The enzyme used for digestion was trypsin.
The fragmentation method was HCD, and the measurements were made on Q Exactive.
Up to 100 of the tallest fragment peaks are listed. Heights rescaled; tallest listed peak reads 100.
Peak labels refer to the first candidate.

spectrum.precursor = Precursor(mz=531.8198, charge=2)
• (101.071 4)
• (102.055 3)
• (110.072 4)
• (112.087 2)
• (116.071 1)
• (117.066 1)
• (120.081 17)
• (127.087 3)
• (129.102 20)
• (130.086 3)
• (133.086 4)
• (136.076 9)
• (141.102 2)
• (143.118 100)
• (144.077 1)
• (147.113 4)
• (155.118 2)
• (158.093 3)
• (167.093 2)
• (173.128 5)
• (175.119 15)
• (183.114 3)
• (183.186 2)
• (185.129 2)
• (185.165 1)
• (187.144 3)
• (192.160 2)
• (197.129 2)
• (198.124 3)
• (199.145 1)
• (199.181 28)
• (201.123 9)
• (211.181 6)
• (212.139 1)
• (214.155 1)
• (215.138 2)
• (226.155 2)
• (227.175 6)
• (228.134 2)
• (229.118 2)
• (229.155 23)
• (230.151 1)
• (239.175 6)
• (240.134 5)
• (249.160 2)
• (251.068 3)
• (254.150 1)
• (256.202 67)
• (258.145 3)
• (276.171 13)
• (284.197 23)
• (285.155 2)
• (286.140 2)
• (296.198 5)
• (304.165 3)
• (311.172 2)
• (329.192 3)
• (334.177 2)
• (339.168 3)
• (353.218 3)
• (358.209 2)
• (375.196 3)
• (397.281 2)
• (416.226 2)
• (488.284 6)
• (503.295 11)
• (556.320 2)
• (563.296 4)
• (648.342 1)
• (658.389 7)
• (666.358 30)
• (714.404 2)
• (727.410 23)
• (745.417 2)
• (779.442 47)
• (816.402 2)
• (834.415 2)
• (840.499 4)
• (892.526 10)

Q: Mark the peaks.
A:
175.119: y1
503.295: y5
666.358: y6
779.442: y7
892.526: y8
284.197: b2
397.281: b3
158.093: y1-NH3
358.209: y3-NH3
648.342: y6-H2O
143.118: a1
256.202: a2
173.128: int SI-CO
183.114: int SI-H2O
199.181: int LI-CO
201.123: int SI
227.175: int LI
334.177: int IYG
112.087: Imm-R-NH3
136.076: Imm-Y

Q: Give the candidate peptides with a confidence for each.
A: [+57.0215]-LLIYGASIR - 0.85; else none of these - 0.15

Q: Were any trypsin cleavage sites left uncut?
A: Count: 0.

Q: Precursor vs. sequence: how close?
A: With a calculated m/z of 531.8189, the error comes to +1.6 ppm.

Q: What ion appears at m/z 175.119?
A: It is y1 at m/z 175.119: the last residue (R), charge 1+.